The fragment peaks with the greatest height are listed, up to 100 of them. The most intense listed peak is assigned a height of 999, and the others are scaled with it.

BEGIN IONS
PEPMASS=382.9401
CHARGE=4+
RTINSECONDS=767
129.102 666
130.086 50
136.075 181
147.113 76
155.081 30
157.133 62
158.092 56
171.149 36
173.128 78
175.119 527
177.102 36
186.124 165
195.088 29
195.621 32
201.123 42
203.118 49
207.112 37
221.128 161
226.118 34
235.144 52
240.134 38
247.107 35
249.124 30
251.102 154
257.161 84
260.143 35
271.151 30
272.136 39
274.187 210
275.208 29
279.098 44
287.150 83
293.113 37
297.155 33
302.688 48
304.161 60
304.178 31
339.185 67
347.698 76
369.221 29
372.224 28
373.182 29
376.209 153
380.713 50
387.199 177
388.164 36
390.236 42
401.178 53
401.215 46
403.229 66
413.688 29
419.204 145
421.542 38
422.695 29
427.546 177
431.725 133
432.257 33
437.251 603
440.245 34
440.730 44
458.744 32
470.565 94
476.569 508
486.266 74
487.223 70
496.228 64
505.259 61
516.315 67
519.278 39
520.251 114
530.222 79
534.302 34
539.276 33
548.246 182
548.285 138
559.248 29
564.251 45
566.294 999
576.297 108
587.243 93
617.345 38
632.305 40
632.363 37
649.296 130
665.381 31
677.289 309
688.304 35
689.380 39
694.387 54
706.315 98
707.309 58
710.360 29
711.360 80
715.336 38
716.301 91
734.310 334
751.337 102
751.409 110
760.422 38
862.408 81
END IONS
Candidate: TFRDEEGKEYVR 99%
Modifications: none
Formula: C66H101N19O23
Calculated mass: 1527.7318 Da
Share of listed intensity explained: 53%
Cleavages seen: 11 of 11
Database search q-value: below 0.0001
Observed mass: 1527.731 Da
Residues the ladder does not order: none
Labelled peaks: Y immonium (136.075) | y(1)-17 (158.092) | y(1) (175.119) | GK internal (186.124) | b(3)(2+) (203.118) | a(2) (221.128) | b(2) (249.124) | y(2)-17 (257.161) | RD internal (272.136) | y(2) (274.187) | EY internal (293.113) | FR internal (304.178) | y(5)-17(2+) (339.185) | y(5)(2+) (347.698) | y(6)(2+) (376.209) | RDE internal (401.178) | FRD internal (419.204) | y(10)(3+) (427.546) | y(7)-18(2+) (431.725) | y(3) (437.251) | y(7)(2+) (440.730) | y(11)(3+) (476.569) | b(4) (520.251) | RDEE internal (530.222) | FRDE internal (548.246) | y(4)-18 (548.285) | y(4) (566.294) | y(10)-17(2+) (632.305) | b(5) (649.296) | y(5) (694.387) | y(6) (751.409)

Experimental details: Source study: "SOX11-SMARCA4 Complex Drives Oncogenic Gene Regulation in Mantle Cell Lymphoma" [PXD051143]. Material from Homo sapiens was analysed. Conditions of this sample: strain: JVM2; material: nuclear protein extract; genotype: BioID2-SOX11 fusion; treatment: doxycycline 0.1 ug/mL and biotin 50 uM; time: 24 h; extract: streptavidin pull-down of biotinylated proteins. Digestion was done with trypsin. Acquisition: HCD on Orbitrap Fusion Lumos.